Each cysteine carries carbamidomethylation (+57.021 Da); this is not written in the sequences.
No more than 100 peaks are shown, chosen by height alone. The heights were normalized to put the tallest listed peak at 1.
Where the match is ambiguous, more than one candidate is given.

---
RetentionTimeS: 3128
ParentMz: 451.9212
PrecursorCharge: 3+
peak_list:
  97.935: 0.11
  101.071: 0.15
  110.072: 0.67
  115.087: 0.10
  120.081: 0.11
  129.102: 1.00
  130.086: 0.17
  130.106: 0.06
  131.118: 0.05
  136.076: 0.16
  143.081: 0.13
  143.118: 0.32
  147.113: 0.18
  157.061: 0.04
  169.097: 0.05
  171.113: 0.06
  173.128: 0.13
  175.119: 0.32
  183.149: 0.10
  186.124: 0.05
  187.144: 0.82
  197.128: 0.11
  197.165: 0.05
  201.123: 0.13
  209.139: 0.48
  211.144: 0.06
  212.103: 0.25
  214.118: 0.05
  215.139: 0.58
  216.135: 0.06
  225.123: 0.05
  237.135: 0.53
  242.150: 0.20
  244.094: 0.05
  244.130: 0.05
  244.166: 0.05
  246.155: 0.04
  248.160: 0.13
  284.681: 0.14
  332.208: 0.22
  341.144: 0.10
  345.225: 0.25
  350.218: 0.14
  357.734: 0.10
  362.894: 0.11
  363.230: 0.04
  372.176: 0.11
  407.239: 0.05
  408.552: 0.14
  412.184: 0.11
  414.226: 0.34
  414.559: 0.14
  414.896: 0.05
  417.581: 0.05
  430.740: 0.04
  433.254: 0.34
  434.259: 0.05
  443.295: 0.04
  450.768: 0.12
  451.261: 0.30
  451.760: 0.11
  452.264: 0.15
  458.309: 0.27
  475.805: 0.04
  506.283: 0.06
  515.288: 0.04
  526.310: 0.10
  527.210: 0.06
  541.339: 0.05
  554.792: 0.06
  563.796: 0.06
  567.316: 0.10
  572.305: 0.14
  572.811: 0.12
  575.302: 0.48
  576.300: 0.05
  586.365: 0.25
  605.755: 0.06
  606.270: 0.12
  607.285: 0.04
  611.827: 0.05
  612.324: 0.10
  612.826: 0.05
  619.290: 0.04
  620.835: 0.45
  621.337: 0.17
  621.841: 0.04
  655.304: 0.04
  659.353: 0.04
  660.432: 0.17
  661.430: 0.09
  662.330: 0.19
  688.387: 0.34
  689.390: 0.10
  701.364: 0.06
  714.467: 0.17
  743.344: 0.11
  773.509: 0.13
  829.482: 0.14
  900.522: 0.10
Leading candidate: IPNEAN(deam)KQIGLR, probability 0.99
Mods: deamidation on N6
Calculated mass: 1352.7412 Da
Precursor error: +0.4 ppm
Bonds covered: 10 of 11
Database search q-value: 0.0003
Protein match: Vitellogenin (NEMVEDRAFT_v1g205229, A7S177)
Protein positions: 34-45
Neutral mass: 1352.742 Da
Order not shown by the fragments: G10-L11
Interpreted peaks: 620.835 (y11(2+)), 414.226 (y11(3+)), 175.119 (y1), 458.309 (y4), 345.225 (y3), 586.365 (y5), 621.337 (y11(2+) 13C), 714.467 (y6), 101.071 (Q immonium), 572.305 (y10(2+)), 414.559 (y11(3+) 13C), 829.482 (y7), 572.811 (y10(2+) 13C), 183.149 (a2), 357.734 (y6(2+)), 612.324 (y11-NH3(2+)), 900.522 (y8), 506.283 (y9-H2O(2+)), 563.796 (y10-NH3(2+)), 211.144 (b2), 611.827 (y11-H2O(2+)), 414.896 (y11(3+) 13C2), 612.826 (y11-NH3(2+) 13C), 515.288 (y9(2+)), 621.841 (y11(2+) 13C2)

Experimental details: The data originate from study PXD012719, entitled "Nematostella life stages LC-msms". The biological source of the sample is Nematostella vectensis. The digestion used trypsin. Instrument: Q Exactive (fragmentation by HCD).